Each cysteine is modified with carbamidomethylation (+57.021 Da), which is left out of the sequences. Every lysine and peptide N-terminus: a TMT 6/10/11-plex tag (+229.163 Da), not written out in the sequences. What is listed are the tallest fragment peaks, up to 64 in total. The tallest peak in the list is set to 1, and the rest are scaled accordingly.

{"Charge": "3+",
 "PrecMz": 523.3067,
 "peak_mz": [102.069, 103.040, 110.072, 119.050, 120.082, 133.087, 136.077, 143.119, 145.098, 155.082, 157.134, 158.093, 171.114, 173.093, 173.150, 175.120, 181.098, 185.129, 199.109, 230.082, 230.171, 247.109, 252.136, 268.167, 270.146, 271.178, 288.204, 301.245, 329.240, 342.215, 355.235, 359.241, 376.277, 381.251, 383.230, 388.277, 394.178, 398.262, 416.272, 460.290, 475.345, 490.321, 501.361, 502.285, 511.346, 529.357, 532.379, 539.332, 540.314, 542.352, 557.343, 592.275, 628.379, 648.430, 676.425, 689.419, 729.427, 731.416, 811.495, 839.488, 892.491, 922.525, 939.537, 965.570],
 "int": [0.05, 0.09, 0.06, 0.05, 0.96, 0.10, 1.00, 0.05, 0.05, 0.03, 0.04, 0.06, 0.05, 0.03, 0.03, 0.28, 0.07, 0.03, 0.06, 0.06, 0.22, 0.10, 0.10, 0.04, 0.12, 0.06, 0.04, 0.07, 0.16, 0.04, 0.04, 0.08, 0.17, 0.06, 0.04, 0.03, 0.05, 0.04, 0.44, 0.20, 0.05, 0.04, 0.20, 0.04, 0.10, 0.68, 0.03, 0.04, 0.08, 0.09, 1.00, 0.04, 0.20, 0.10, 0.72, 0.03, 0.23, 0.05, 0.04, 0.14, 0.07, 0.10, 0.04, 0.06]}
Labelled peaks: y1 +R at 175.12; y2 +I at 288.20; y3 +A at 359.24; y4 +T at 460.29; y5 +P at 557.34; y6 +A at 628.38; y7 +T at 729.43; y8 +Y at 892.49; b1 +V at 329.24; b2 +S at 416.27; b3 +I at 529.36; b4 +F at 676.43; b5 +Y at 839.49; y1-NH3 at 158.09; y2-NH3 at 271.18; y3-NH3 at 342.22; y5-H2O at 539.33; y5-NH3 at 540.31; b2-H2O at 398.26; b3-H2O at 511.35; b6-H2O at 922.53; a1 at 301.25; a2 at 388.28; a3 at 501.36; a4 at 648.43; a5 at 811.50; int(TA-CO) at 145.10; int(TA-H2O) at 155.08; int(AI-CO) at 157.13; int(PT-CO) at 171.11; int(TA) at 173.09; int(PT-H2O) at 181.10; int(AI) at 185.13; int(PT) at 199.11; int(TAP-H2O) at 252.14; int(TAP) at 270.15; int(PTAI) at 383.23; immonium F at 120.08; immonium Y at 136.08; whole tag at 230.17
Suggested sequence: VSIFYTAPTAIR - 99%
Modifications: only the fixed ones; Molecular formula: C71[13C]4H119N16[15N]O19; Intensity explained: 85%; Bond coverage: 11 of 11; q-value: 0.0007; Order not fixed by the main ion series: none

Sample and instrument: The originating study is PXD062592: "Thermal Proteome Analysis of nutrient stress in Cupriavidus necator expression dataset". Species of origin: Cupriavidus necator H16. Conditions of this sample: strain: H16; material: cells. Protease for the digest: trypsin. Spectra were acquired on Q Exactive. Charge deconvolution was applied to those fragments whose charge was readable.